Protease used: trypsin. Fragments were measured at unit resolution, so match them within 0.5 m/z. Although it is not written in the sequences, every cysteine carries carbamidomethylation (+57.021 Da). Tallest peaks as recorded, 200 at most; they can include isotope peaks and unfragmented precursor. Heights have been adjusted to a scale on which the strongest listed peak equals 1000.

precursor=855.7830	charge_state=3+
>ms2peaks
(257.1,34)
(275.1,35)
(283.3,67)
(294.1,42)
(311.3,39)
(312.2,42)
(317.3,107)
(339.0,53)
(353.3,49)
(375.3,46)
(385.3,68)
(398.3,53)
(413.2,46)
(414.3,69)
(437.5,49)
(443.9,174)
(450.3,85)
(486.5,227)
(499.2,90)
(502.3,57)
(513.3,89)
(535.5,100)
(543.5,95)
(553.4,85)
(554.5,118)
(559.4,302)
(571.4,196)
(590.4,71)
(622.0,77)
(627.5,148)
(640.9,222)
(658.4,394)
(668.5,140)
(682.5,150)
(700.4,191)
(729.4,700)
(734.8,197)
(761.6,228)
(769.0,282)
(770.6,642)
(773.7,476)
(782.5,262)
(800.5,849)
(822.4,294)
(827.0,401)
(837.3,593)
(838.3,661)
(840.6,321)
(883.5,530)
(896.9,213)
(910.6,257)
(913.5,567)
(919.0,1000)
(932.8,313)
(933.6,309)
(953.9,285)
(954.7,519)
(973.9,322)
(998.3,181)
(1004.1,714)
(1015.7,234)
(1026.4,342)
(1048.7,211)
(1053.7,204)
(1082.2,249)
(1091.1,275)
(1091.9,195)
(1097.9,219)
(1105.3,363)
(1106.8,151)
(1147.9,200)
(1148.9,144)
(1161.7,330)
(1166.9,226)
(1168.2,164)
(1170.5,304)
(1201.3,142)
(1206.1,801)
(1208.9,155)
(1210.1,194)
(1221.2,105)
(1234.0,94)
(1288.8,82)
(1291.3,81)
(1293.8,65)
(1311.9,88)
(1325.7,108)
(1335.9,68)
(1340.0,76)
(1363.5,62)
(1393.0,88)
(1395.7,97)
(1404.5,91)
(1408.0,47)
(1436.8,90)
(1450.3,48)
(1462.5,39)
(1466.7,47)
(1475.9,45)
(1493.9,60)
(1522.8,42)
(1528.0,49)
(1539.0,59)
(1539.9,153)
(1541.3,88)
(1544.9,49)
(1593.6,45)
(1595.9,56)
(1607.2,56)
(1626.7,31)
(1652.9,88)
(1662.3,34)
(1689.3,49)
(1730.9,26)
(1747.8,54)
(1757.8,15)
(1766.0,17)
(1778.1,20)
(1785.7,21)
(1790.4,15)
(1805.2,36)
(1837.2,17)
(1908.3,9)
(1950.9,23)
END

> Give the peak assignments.
y5+ 559.4, y6+ +V 658.4, y7+ +A 729.4, y8+ +A 800.5, y9+ +L 913.5, y19++ 998.3, y20++ +W 1091.1, b4+ 385.3, b5+ +W 571.4, b6+ +E 700.4, b8+ +PI 910.6, b13++ 734.8, b14+ +A 1539.9, b14++ 770.6, b15+ +I 1652.9, b15++ 827.0, b16+ +L 1766.0, b16++ 883.5, b17++ +A 919.0, b18++ +A 954.7, b19++ +V 1004.1, b21++ +DS 1105.3, b22++ +M 1170.5, b23++ +A 1206.1, y8-H2O+ 782.5, y20-H2O++ 1082.2, b5-H2O+ 553.4, b14-NH3+ 1522.8, b14-H2O++ 761.6, b22-H2O++ 1161.7

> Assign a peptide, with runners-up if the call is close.
#1 TLLGWEPIATQEEAILAAVDSMAK[+8.0142] | 99%

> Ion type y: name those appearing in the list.
y5, y6, y7, y8, y9, y19 and y20.